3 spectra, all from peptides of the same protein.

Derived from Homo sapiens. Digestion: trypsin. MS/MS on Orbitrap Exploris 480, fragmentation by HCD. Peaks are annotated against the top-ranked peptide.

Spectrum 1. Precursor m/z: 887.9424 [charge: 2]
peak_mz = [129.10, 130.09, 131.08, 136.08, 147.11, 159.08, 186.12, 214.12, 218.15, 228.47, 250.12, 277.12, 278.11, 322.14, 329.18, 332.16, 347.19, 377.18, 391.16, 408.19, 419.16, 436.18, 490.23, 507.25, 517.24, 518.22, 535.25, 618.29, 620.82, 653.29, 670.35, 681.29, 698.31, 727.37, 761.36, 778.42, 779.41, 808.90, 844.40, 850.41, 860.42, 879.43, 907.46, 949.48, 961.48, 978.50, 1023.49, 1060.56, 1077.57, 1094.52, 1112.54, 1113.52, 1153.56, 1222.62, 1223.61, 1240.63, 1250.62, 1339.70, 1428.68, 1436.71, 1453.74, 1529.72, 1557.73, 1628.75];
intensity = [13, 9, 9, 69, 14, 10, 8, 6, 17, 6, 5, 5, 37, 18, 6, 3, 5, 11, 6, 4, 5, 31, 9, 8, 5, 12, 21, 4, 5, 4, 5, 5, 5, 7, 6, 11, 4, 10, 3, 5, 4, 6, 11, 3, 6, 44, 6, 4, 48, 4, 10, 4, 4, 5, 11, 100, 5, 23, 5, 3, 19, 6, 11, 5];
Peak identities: {"y1 +K": 147.11, "y2 +A": 218.15, "y3 +E": 347.19, "y6 +RFQ": 778.42, "y7 +E": 907.46, "y8 +A": 978.50, "y9 +V": 1077.57, "y10 +Y": 1240.63, "y10^2+": 620.82, "y11 +V": 1339.70, "y11^2+": 670.35, "y12 +N": 1453.74, "y12^2+": 727.37, "y13^2+ +Y": 808.90, "b2 +SA": 159.08, "b3 +Y": 322.14, "b4 +N": 436.18, "b5 +V": 535.25, "b6 +Y": 698.31, "b10": 1153.56, "b12 +FQ": 1428.68, "b13 +E": 1557.73, "y1-18": 129.10, "y1-17": 130.09, "y3-18": 329.18, "y8-17": 961.48, "y10-18": 1222.62, "y10-17": 1223.61, "y12-17": 1436.71, "b4-17": 419.16, "b5-18": 517.24, "b5-17": 518.22, "b6-17": 681.29, "b8-18": 850.41, "a2": 131.08, "a4": 408.19, "a5": 507.25, "precursor-17^2+": 879.43, "int NV-28": 186.12, "int NV": 214.12, "int YN-28": 250.12, "int YN": 278.11, "imm. Y": 136.08}
Candidate sequences:
1. SAYNVYVAERFQEAK | almost certain, 99%

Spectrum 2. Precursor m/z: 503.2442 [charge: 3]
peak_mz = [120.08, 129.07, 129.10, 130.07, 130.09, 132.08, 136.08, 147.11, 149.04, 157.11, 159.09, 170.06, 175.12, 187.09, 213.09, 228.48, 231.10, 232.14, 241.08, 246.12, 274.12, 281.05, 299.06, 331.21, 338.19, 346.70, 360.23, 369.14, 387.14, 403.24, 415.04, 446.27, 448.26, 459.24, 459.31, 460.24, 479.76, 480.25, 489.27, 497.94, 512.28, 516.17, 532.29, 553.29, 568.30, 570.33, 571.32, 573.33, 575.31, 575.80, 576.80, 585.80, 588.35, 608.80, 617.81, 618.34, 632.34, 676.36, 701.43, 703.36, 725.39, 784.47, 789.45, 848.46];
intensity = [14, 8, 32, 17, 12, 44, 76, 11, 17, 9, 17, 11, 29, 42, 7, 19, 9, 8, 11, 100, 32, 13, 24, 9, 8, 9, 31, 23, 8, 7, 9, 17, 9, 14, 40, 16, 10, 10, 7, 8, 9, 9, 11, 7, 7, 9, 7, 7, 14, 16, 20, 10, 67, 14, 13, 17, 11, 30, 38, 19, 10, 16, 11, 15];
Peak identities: {"y1 +K": 147.11, "y3 +GR": 360.23, "y5 +EV": 588.35, "y6 +I": 701.43, "y7 +M(ox)": 848.46, "y9^2+ +EQ": 553.29, "y10^2+ +E": 617.81, "b2 +SW": 274.12, "y1-18": 129.10, "y1-17": 130.09, "y5-18": 570.33, "y5-17": 571.32, "y7-64": 784.47, "y8-18^2+": 479.76, "y8-17^2+": 480.25, "y10-64^2+": 585.80, "y10-18^2+": 608.80, "a2": 246.12, "imm. W": 159.09}
Candidate sequences:
1. SWEEQM(ox)IEVGRK | almost certain, 99%

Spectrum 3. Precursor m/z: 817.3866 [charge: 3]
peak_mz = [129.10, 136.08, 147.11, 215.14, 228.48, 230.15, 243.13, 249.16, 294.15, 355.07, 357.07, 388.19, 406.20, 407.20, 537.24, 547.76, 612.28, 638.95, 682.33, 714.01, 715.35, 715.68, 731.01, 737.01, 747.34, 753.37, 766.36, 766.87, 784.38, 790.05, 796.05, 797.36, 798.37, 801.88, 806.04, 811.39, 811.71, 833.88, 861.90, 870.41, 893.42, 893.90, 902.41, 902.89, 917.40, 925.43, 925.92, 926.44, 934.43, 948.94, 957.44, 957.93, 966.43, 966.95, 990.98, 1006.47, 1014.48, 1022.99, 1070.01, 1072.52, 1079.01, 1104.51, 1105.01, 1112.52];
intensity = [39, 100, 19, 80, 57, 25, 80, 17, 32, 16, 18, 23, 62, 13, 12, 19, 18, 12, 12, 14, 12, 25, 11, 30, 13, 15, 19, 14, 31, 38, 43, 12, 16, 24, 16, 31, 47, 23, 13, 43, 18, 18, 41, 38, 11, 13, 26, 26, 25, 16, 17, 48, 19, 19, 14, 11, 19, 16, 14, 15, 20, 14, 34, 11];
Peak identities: {"y1 +K": 147.11, "y2 +M(ox)": 294.15, "y4 +NE": 537.24, "y8^2+": 547.76, "y9^2+ +E": 612.28, "y12^2+ +KED": 798.37, "y13^2+ +A": 833.88, "y14^2+ +H": 902.41, "y15^2+ +Q": 966.43, "y16^2+ +I": 1022.99, "y17^2+ +Y": 1104.51, "b2 +EL": 243.13, "b3 +Y": 406.20, "b16^2+": 1014.48, "b17^2+ +E": 1079.01, "y1-18": 129.10, "y2-64": 230.15, "y13-64^2+": 801.88, "y14-64^2+": 870.41, "y14-17^2+": 893.90, "y15-64^2+": 934.43, "y15-17^2+": 957.93, "y16-64^2+": 990.98, "y17-64^2+": 1072.52, "b3-18": 388.19, "b15-17^2+": 948.94, "b17-18^2+": 1070.01, "a2": 215.14, "precursor-64^3+": 796.05, "precursor-18^3+": 811.39, "precursor-17^3+": 811.71, "imm. Y": 136.08, "y17^2+ isotope": 1105.01}
Candidate sequences:
1. ELYIQHAKEDETRYHNEM(ox)K | almost certain, 99%

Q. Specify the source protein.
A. Transcription factor A, mitochondrial (TFAM, Q00059).

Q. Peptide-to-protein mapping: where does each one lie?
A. SAYNVYVAERFQEAK (160-174), ELYIQHAKEDETRYHNEMK (198-216), SWEEQMIEVGRK (217-228).

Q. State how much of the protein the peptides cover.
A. The covered part amounts to 46 of 246 residues (19%).